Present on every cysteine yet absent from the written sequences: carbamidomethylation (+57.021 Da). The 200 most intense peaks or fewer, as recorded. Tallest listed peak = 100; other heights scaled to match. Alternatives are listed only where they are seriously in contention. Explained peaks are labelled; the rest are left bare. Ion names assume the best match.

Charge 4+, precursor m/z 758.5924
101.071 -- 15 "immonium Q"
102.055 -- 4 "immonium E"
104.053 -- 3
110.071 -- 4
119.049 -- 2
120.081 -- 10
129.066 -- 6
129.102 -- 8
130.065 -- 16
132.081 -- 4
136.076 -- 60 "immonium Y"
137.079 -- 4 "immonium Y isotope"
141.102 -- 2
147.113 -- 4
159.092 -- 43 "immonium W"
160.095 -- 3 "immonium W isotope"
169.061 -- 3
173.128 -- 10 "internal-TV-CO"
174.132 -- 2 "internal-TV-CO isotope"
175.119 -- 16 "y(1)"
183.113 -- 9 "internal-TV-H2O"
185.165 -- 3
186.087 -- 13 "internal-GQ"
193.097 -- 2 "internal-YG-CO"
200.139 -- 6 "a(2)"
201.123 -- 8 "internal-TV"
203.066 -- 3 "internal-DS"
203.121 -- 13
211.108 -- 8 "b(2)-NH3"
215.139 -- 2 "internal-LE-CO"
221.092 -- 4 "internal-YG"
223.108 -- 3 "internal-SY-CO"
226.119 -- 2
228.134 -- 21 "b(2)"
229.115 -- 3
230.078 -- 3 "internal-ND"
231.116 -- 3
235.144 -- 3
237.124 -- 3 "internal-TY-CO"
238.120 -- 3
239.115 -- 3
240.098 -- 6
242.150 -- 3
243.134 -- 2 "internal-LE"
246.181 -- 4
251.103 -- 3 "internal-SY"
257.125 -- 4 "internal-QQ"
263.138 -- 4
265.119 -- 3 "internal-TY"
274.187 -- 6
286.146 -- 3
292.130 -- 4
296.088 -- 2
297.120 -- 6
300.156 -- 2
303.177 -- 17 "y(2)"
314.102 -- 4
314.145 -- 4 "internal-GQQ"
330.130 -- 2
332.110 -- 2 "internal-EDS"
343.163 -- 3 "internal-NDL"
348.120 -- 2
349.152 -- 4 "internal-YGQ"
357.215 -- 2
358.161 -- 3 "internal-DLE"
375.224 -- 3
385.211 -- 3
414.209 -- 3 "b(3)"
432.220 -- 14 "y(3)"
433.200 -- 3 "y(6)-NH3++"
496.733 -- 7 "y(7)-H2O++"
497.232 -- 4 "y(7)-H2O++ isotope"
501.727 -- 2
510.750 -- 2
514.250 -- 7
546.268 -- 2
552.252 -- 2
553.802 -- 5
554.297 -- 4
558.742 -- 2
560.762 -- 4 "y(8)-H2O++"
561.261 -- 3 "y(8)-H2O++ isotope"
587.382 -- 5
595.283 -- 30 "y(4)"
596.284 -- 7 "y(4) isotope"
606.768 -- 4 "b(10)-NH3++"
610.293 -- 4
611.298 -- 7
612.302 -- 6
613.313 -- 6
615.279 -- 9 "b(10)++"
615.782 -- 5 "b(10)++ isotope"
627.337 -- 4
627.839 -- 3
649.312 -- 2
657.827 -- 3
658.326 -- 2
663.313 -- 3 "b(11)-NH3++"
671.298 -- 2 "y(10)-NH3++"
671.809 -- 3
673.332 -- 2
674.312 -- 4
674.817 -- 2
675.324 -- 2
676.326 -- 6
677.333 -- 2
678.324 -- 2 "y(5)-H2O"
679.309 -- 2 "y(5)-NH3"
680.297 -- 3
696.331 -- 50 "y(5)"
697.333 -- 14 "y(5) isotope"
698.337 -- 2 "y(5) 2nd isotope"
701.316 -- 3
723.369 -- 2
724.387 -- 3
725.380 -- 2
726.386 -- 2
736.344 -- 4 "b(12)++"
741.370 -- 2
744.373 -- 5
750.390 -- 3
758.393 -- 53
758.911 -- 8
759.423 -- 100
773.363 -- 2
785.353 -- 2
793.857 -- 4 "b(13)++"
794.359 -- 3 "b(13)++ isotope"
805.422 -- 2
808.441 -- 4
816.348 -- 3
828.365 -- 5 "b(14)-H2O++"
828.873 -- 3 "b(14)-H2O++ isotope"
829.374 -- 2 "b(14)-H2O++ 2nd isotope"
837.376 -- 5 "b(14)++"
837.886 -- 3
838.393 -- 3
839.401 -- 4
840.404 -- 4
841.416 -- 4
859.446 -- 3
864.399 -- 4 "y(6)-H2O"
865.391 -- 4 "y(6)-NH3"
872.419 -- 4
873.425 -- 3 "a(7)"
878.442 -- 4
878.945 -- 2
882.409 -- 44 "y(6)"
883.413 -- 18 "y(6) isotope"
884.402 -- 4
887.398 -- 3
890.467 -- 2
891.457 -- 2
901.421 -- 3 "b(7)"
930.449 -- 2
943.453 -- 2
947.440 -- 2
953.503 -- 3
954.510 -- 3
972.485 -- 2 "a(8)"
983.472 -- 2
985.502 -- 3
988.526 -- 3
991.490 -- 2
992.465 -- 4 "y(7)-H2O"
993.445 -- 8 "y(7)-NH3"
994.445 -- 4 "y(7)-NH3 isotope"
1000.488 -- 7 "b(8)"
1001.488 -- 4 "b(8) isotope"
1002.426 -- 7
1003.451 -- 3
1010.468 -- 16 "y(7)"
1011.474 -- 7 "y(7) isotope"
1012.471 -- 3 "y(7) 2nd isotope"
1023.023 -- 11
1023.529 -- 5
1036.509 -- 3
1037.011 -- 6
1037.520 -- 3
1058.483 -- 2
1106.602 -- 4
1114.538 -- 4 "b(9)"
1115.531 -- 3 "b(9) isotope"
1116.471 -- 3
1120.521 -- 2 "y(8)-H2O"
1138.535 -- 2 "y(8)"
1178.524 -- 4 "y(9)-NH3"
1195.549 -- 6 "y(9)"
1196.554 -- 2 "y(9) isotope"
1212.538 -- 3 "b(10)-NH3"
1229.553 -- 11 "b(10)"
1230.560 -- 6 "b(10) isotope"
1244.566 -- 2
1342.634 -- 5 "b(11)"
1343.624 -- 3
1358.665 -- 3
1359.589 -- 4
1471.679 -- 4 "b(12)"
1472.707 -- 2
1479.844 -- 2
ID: LNWDDRTVNDLEDSYGQQWTYEQR
Chance of being right: 0.99
Alternatives: none
Formula: C131H187N37O47 | Intensity explained: 54% | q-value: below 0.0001 | Residues whose order the peaks leave open: L1-N2, D4-T7

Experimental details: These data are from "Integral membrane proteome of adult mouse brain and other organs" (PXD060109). Material from Mus musculus was analysed. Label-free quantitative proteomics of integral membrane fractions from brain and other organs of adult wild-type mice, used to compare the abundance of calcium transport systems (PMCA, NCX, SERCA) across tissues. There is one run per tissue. Conditions of this sample: genotype: wild type; material: forebrain; extract: integral membrane fraction (carbonate-extracted); time: adult. Protease for the digest: trypsin.